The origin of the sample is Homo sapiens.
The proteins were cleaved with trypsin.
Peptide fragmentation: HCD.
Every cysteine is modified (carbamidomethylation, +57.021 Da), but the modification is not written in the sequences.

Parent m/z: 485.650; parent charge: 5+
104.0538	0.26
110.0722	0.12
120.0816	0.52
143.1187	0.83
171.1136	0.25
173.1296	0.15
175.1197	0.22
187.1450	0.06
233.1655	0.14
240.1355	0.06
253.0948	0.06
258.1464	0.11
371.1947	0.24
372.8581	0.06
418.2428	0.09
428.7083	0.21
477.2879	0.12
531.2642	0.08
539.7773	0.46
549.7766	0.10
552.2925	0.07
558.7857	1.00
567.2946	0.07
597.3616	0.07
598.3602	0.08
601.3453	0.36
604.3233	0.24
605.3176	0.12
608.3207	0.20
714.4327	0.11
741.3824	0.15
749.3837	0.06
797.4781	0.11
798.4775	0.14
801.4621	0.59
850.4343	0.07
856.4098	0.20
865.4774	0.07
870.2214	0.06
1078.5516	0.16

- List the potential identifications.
  KKYDVDTLDMVFLDHWKDR
P(correct): 0.99
Competing matches: none

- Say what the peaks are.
  175.1197 is y1, 418.2428 is y3, 604.3233 is y4, 741.3824 is y5, 371.1947 is y5++, 856.4098 is y6, 428.7083 is y6++, 558.7857 is y8++, 372.8581 is y8+++, 608.3207 is y9++, 749.3837 is b6, 850.4343 is b7, 1078.5516 is b9, 539.7773 is b9++, 549.7766 is y8-H2O++, 531.2642 is b9-NH3++, 253.0948 is DH internal, 104.0538 is Imm-M, 110.0722 is Imm-H, 120.0816 is Imm-F

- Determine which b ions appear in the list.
  b6, b7 and b9.

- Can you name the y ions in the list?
  y1, y3, y4, y5, y6, y8 and y9.